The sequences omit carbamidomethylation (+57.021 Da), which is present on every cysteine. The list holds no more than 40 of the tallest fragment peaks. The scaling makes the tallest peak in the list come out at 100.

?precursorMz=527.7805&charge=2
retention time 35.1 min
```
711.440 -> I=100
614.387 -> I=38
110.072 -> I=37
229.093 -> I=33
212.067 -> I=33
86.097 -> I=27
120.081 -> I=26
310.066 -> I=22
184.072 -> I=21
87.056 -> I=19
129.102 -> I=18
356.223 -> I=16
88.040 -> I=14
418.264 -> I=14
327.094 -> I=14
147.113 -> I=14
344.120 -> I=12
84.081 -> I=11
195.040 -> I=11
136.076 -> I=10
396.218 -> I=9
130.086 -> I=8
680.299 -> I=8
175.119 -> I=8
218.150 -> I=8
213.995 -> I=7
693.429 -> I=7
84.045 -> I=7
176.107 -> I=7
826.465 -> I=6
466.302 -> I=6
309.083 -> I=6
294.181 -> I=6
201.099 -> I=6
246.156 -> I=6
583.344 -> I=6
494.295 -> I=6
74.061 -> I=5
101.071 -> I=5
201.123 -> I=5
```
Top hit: NNDPPVSLAK (99%)
Calculated monoisotopic mass: 1053.5455 Da
Mass error: +0.9 ppm
Share of listed intensity explained: 67%
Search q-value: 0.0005
Precursor neutral mass: 1053.546 Da
Residues whose order the peaks leave open: P5-V6, S7-L8
Annotated peaks:
- y1, 147.113
- y2, 218.150
- y4, 418.264
- y6, 614.387
- y7, 711.440
- y7²⁺, 356.223
- y8, 826.465
- b2, 229.093
- b3, 344.120
- y1-H2O, 129.102
- y1-NH3, 130.086
- y2-NH3, 201.123
- y7-H2O, 693.429
- b2-NH3, 212.067
- b3-NH3, 327.094
- a1, 87.056
- a2, 201.099
- internal PPV, 294.181
- internal PPVSL, 494.295
- immonium K-NH3, 84.081
- immonium L/I, 86.097
- immonium D, 88.040

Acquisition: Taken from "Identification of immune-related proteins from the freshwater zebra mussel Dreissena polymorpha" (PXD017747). The biological source of the sample is Dreissena polymorpha. enzyme=trypsin. Tandem mass spectra were obtained on Q Exactive HF.